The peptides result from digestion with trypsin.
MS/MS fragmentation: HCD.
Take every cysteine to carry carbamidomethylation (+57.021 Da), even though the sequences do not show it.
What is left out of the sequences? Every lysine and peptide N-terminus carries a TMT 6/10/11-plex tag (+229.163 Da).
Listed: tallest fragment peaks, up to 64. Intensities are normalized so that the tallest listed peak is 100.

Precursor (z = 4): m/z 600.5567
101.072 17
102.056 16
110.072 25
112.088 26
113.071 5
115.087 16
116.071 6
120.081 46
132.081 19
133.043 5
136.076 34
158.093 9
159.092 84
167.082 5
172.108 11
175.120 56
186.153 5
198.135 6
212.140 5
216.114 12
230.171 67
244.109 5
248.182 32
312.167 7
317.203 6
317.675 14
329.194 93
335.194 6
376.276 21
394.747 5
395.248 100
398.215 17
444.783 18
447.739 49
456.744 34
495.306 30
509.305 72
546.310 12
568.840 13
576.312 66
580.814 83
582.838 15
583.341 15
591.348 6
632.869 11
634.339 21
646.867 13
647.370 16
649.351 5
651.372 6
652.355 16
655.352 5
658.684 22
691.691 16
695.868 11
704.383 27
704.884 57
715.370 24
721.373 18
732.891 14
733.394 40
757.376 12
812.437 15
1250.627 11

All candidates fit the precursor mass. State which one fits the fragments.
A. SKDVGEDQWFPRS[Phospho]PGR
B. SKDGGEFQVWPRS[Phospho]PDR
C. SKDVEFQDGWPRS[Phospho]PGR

Best fit: C

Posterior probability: 99%
Annotated peaks: 395.248 is b3^2+, 329.194 is y3, 159.092 is Imm-W, 509.305 is b5^2+, 230.171 is whole tag, 175.120 is y1, 447.739 is y8-H3PO4^2+, 120.081 is Imm-F, 704.383 is b8^2+, 112.088 is Imm-R-NH3, 444.783 is b4^2+, 398.215 is y4-H3PO4, 101.072 is Imm-Q, 647.370 is b7^2+ M+1, 102.056 is Imm-E, 583.341 is b6^2+ M+1, 582.838 is b6^2+, 732.891 is b9^2+, 646.867 is b7^2+, 216.114 is internal GW-CO, 695.868 is b8-NH3^2+, 158.093 is y1-NH3, 312.167 is y3-NH3, 651.372 is y6-H3PO4, 317.203 is b1, 244.109 is internal GW